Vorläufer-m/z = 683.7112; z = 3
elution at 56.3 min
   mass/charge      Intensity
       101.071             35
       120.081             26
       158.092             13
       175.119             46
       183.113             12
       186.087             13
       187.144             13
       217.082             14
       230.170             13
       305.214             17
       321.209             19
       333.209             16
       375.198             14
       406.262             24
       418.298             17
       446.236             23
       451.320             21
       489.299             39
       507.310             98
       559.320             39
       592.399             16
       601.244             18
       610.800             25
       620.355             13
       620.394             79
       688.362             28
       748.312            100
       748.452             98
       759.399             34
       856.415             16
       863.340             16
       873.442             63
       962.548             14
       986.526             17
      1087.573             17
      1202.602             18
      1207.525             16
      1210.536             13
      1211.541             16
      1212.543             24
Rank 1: (tmtpro)-TTLQVDTLNAELAAER (confidence 0.99)
Mods: a TMTpro tag on the N-terminus
Elemental formula: C81[13C]7H150N22[15N]2O31
Mass error: +2.1 ppm
Bonds covered: 14 of 15
Species: Homo sapiens
Assigned peaks:
101.071  immonium Q
158.092  y1-NH3
175.119  y1
186.087  int NA
217.082  int DT
305.214  whole tag
375.198  y3
406.262  b1
446.236  y4
489.299  b2-H2O
507.310  b2
559.320  y5
592.399  a3
620.394  b3
688.362  y6
748.452  b4
759.399  y7
856.415  y8-NH3
873.442  y8
962.548  b6
986.526  y9
1087.573  y10
1202.602  y11

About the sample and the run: The material is from Homo sapiens. Conditions of this sample: strain: PC3; fraction: 5. Digestion enzyme: trypsin. Instrument used: Q Exactive. Fragmentation used: HCD.